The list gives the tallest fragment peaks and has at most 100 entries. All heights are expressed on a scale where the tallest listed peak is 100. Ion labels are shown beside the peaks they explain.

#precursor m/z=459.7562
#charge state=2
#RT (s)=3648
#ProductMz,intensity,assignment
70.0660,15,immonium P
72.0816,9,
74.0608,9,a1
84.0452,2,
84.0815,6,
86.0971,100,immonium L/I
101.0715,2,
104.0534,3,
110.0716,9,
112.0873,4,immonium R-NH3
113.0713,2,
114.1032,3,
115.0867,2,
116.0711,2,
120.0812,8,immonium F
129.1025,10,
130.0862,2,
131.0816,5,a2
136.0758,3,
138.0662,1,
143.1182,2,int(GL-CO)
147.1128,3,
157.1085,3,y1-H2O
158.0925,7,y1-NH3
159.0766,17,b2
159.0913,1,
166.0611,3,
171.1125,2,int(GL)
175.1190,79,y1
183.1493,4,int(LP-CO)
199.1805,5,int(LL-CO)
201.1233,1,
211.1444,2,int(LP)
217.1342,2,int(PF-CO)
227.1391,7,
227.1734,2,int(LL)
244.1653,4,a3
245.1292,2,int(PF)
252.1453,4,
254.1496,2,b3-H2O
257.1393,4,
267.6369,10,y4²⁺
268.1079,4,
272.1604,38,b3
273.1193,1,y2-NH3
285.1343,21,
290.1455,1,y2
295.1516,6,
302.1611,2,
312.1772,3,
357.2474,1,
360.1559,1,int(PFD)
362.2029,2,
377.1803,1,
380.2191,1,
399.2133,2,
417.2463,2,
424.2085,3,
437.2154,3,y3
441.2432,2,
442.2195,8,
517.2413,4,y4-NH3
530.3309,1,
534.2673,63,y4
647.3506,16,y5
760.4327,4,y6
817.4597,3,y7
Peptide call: TGLLPFDR (confidence 0.99)
Monoisotopic mass: 917.4971 Da
Residues the ladder does not order: none

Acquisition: Organism(s): Myxococcus xanthus DK 1622. Sample details: strain: DK1622 derivative. Proteins were subjected to digestion with trypsin. Note that the instrument was Q Exactive.